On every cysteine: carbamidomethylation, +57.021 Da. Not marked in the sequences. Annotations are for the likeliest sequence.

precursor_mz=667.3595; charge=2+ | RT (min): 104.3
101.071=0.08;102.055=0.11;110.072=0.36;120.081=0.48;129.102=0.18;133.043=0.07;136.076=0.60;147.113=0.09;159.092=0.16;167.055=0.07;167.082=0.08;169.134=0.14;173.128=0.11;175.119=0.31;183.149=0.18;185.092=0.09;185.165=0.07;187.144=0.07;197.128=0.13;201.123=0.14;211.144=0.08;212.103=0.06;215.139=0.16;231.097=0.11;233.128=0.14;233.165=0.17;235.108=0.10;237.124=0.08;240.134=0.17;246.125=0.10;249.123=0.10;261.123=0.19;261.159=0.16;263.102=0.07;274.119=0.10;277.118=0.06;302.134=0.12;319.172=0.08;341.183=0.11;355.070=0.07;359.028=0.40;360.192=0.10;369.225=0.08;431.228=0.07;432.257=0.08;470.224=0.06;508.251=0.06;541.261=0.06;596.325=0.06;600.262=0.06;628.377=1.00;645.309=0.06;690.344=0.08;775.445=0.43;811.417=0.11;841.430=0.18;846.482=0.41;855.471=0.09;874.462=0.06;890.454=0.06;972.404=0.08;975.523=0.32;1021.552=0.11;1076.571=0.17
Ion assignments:
y1 +R	175.119
y3 +SG	319.172
y4 +L	432.257
y6 +PV	628.377
y7 +F	775.445
y8 +A	846.482
y9 +E	975.523
y10 +T	1076.571
b3-H2O	240.134
b4-H2O	341.183
b5-H2O	470.224
b6-H2O	541.261
int TEA	302.134
imm. E	102.055
imm. F	120.081
Proposed sequence: GSLTEAFPVLSGR
Assignment confidence: 99%
Mods: none; Elemental formula: C59H96N16O19; Matched intensity: 39%; From protein: Tripeptidyl-peptidase 2 (tpp2, A0A8C4GJ14); Neutral mass: 1332.704 Da

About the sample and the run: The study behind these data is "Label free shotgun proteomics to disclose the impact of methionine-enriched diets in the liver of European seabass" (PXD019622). The sample comes from Dicentrarchus labrax. Conditions of this sample: material: liver; time: 85 days of feeding. The proteins had been digested by trypsin. Instrument used: Q Exactive.